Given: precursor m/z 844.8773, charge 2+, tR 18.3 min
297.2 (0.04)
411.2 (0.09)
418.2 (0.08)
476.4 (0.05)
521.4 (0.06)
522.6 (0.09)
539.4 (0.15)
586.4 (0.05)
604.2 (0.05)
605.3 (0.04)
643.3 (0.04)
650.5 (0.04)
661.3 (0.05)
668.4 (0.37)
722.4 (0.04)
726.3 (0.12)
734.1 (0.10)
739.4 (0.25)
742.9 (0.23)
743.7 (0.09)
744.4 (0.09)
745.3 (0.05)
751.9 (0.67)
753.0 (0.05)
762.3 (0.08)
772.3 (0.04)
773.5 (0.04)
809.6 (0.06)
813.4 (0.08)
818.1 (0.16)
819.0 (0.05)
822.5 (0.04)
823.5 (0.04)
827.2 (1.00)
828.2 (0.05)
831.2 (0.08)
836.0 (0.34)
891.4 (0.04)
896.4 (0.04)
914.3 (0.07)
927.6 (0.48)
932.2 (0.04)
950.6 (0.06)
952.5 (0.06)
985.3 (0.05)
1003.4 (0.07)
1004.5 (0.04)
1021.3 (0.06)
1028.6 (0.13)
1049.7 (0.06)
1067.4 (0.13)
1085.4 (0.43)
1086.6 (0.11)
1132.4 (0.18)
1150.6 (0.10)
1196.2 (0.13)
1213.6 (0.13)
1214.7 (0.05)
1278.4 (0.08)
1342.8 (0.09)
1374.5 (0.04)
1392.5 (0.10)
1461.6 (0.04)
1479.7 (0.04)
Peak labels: y3 at 297.2; y4 at 411.2; y5-H2O at 521.4; y5 at 539.4; b5-H2O at 586.4; b5 at 604.2; b6-H2O at 643.3; b6 at 661.3; y6 at 668.4; y7-NH3 at 722.4; y7 at 739.4; y14-H2O²⁺ at 742.9; b7-H2O at 744.4; y14²⁺ at 751.9; b7 at 762.3; y8-H2O at 822.5; prec-H2O²⁺ at 836.0; y9 at 927.6; b9 at 950.6; b10-H2O at 1003.4; y10 at 1028.6; y11-H2O at 1067.4; y11 at 1085.4; y11 iso1 at 1086.6; b11-H2O at 1132.4; b11 at 1150.6; y12 at 1213.6; y12 iso1 at 1214.7; b12 at 1278.4; y13 at 1342.8; b13-H2O at 1374.5; b13 at 1392.5; b14-H2O at 1461.6; b14 at 1479.7
Putative peptide: SVC[Carbamidomethyl]EQGTSTAEQNSGK[Label:13C(6)]
Estimated confidence: 0.99
Modified residues: carbamidomethylation on C3 and a heavy SILAC label on K16
Molecular formula: C58[13C]6H107N21O30S
Monoisotopic mass: 1687.7415 Da
Precursor error: -0.8 ppm
Explained intensity: 63%
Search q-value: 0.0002
Precursor neutral mass: 1687.740 Da
Residues the ladder does not order: S1-V2, S8-T9, G15-K16

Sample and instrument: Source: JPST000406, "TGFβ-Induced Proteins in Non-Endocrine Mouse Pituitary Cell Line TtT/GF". Species of origin: Mus musculus. The sample: strain: TtT/GF; material: cultured cells; silac mix: vehicle (light) and SB431542 TGFβ receptor I inhibitor (heavy); fraction: fraction 3. Digested with trypsin. Source instrument: LTQ Orbitrap. Fragment tolerance: 0.5 m/z.